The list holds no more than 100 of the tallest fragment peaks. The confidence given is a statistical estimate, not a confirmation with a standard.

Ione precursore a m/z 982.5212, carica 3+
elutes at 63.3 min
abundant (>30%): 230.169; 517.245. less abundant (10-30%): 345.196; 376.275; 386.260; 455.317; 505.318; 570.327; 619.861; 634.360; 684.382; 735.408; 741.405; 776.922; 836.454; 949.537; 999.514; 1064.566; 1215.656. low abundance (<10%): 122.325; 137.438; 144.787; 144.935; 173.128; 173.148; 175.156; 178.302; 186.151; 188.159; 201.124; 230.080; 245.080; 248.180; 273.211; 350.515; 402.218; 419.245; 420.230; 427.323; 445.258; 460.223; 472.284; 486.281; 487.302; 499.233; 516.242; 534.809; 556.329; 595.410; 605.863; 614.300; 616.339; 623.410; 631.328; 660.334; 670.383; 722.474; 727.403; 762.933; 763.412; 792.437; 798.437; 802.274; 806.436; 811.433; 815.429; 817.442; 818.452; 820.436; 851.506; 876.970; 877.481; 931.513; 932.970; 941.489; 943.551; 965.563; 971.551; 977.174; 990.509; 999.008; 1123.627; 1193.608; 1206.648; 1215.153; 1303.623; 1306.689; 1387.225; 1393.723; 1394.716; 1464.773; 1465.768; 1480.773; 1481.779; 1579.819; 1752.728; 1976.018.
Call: (+229.16)-DGDPK(+229.16)PAVENASLEDLTTEEK(+229.16), probability 99%
Elemental formula: C118[13C]12H212N27[15N]3O46
Mass error: -2.3 ppm
Bond coverage: 20 of 20
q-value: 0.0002
Order not shown by the fragments: none
Fragment annotation:
173.13	SL-CO internal
201.12	SL internal
230.17	cleaved tag
345.20	b1+
376.28	y1+
402.22	b2+
427.32	PK(+229.16)-CO internal
455.32	PK(+229.16) internal
486.28	b5++
487.30	y2-H2O+
499.23	b3-H2O+
505.32	y2+
517.25	b3+
534.81	b6++
570.33	b7++
614.30	b4+
619.86	b8++
623.41	PK(+229.16)PA internal
634.36	y3+
684.38	b9++
722.47	PK(+229.16)PAV internal
735.41	y4+
741.41	b10++
776.92	b11++
811.43	b12-H2O++
818.45	y5-H2O+
820.44	b12++
836.45	y5+
876.97	b13++
949.54	y6+
971.55	b5+
990.51	b15-NH3++
999.01	b15++
999.51	b15++ iso1
1064.57	y7+
1193.61	y8+
1206.65	y18-NH3++
1215.15	y18++
1215.66	y18++ iso1
1306.69	y9+
1393.72	y10+
1394.72	y10+ iso1
1464.77	y11+
1465.77	y11+ iso1

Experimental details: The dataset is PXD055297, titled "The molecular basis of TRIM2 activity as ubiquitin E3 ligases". Organisms in this study: Homo sapiens and Mus musculus. The sample: method: TMT isobaric labelling, high pH reversed-phase fractionation, nanoLC-MS/MS DDA; fraction: fraction 7. The protease here was trypsin. Fragmentation was carried out by HCD.